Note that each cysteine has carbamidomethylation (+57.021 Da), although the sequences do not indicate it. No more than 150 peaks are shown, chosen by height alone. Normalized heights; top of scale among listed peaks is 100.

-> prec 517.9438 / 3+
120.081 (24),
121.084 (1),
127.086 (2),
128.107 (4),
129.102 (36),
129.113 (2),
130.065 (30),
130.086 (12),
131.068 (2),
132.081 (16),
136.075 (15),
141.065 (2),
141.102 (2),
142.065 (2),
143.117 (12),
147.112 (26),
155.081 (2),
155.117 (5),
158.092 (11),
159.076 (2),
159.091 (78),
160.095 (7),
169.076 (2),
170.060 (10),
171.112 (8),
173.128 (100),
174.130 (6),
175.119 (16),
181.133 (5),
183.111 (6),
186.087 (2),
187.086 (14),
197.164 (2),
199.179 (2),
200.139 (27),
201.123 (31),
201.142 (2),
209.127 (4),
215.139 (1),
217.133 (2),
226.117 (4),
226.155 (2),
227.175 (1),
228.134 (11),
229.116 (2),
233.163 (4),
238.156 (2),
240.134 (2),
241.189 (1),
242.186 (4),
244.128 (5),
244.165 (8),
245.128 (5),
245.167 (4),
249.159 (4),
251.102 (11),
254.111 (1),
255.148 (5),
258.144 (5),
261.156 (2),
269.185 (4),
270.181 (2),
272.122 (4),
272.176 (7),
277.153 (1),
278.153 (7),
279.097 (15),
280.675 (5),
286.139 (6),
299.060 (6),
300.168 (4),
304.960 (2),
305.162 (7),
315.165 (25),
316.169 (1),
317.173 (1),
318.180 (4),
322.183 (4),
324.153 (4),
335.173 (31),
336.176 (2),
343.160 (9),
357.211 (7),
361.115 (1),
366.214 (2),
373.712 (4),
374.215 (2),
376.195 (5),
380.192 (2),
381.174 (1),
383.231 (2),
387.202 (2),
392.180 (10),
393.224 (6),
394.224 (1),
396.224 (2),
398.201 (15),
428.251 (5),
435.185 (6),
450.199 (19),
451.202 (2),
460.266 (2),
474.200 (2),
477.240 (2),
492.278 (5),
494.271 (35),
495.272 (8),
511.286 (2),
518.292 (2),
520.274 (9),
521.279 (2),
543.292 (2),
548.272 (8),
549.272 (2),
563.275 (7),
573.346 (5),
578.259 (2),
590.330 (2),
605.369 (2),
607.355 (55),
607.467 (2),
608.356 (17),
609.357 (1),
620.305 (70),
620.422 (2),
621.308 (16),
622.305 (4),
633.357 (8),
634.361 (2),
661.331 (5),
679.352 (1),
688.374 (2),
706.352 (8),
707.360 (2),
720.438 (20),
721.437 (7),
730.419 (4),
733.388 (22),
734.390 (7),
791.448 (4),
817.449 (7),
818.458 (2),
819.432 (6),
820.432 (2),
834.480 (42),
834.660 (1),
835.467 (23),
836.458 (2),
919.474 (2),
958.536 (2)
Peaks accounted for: y1 +K at 147.112, y2 +M at 278.153, y3 +G at 335.173, y4 +D at 450.199, y6 +GL at 620.305, y7 +L at 733.388, y8 +W at 919.474, b2 +IK at 242.186, b3 +D at 357.211, b4 +Y at 520.274, b5 +L at 633.357, b6 +W at 819.432, y1-H2O at 129.102, y1-NH3 at 130.086, a4 at 492.278, internal GLD at 286.139, internal GLDG at 343.160, internal DYL at 392.180, internal DYLW at 578.259, imm. Y at 136.075, imm. W at 159.091, imm. W 13C at 160.095, y3 13C at 336.176, y4 13C at 451.202, b4 13C at 521.279, y6 13C at 621.308, b5 13C at 634.361, y7 13C at 734.390, b6 13C at 820.432
Peptide call: IKDYLWLGLDGMK
Probability: 0.99
Elemental formula: C73H114N16O19S | Bond coverage: 10 of 12 | From protein: Lanosterol synthase (Lss, Q8BLN5) | Location: 366-378 | Measured neutral mass: 1550.810 Da | Stretches of unproven order: I1-K2, G8-L9
Probable second peptide in the scan: SLNILTAFR (2+, m/z 517.80): y1 at 175.119, b2 at 201.123, b3 at 315.165, y2 at 322.183, y3 at 393.224, b4 at 428.251, y4 at 494.271, y5 at 607.355, y6 at 720.438, y7 at 834.480

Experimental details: The sample was taken from Mus musculus. Recorded for this sample: material: male germ cells; fraction: fraction 5. The proteins underwent trypsin digestion. Acquired on Q Exactive HF with HCD.